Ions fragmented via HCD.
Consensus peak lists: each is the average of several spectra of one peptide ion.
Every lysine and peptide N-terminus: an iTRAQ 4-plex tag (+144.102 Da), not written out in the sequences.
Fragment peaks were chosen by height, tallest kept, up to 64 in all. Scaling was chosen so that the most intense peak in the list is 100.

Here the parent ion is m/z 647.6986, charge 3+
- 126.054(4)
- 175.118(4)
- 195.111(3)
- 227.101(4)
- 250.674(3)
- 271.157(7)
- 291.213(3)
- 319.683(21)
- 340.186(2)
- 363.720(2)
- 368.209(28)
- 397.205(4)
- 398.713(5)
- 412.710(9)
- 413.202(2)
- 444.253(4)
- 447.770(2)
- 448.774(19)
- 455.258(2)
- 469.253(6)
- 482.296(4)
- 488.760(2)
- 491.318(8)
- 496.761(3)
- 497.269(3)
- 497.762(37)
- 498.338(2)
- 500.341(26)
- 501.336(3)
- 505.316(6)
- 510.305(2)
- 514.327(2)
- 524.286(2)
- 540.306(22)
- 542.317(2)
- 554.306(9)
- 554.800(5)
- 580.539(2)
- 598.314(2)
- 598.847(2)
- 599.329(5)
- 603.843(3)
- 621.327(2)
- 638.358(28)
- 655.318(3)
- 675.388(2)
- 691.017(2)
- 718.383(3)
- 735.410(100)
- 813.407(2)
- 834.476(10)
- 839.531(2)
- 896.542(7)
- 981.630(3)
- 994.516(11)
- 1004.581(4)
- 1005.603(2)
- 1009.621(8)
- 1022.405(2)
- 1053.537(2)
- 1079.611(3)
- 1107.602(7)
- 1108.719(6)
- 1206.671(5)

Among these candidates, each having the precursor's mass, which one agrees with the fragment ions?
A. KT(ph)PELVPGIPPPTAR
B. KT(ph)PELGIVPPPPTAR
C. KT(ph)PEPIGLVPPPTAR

Answer: B

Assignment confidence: 99%
Identified fragments:
175.118	y1
195.111	PP internal
227.101	PE internal
250.674	b2-H3PO4 2+
271.157	y5 2+
319.683	y6 2+
340.186	PEL internal
363.720	b4-H3PO4 2+
368.209	y7 2+
397.205	PELG internal
412.710	b4 2+
444.253	y4
448.774	b6-H3PO4 2+
469.253	b5 2+
488.760	b6-H2O 2+
497.762	b6 2+
500.341	b2-H3PO4
501.336	b2-H3PO4 iso1
505.316	b7-H3PO4 2+
524.286	y5-NH3
554.306	b7 2+
554.800	b7 2+ iso1
598.314	b2
603.843	b8 2+
621.327	y6-NH3
638.358	y6
718.383	y7-NH3
735.410	y7
834.476	y8
896.542	b6-H3PO4
994.516	b6
1004.581	y10
1009.621	b7-H3PO4
1079.611	a7
1107.602	b7
1206.671	b8